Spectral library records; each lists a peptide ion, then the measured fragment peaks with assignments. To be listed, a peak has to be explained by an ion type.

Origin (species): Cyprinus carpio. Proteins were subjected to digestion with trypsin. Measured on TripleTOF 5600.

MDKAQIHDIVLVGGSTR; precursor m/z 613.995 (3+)
110.071 908 = immonium H; 175.120 782 = y1; 247.075 1159 = b2; 251.152 503 = int IH; 253.092 503 = int HD; 259.136 657 = y2-NH3
420.218 1432 = y4; 446.203 601 = b4; 460.218 931 = y5-NH3; 470.225 5586 = b8++; 477.241 10000 = y5; 526.768 1837 = b9++
576.308 9365 = y6; 632.842 2081 = b11++; 687.361 2717 = b6; 689.393 8569 = y7; 730.381 768 = b14-H2O++; 733.423 732 = y14++
788.466 4812 = y8; 797.463 1077 = y15++; 824.409 693 = b7; 901.548 1823 = y9; 939.433 1558 = b8; 1016.562 2487 = y10
1153.627 1071 = y11; 1264.659 629 = b11; 1394.803 377 = y13
Estimated confidence: 0.99

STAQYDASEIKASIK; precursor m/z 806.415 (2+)
171.073 929 = b2-H2O; 200.102 1273 = int AQ; 242.114 1928 = b3-H2O; 347.226 1928 = y3; 370.167 929 = b4-H2O; 388.181 1548 = b4
418.273 1893 = y4; 478.192 619 = int AQYD; 546.357 1548 = y5; 659.441 2203 = y6; 668.340 1859 = y12-NH3++; 712.363 1566 = y13++
770.482 929 = y7-H2O; 797.408 929 = prec-H2O++; 875.532 2841 = y8; 946.563 2238 = y9; 1048.468 619 = b10-H2O; 1061.586 5780 = y10
1224.647 10000 = y11; 1352.618 310 = b13; 1352.686 310 = y12; 1423.750 1239 = y13; 1447.714 619 = b14-H2O; 1465.689 310 = b14
Estimated confidence: 0.99